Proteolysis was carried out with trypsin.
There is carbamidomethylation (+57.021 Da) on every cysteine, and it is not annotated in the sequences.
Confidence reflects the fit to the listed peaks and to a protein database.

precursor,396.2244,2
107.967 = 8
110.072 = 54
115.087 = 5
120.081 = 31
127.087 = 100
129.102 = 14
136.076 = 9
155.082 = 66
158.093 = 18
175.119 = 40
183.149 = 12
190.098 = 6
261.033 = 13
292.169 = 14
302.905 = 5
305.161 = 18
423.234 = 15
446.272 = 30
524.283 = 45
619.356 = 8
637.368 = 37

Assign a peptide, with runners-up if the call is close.
GPLTTFR (confident)

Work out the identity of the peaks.
y1 175.12; y3 423.23; y4 524.28; y5 637.37; b2 155.08; y1-NH3 158.09; y2-NH3 305.16; y5-H2O 619.36; a2 127.09; immonium F 120.08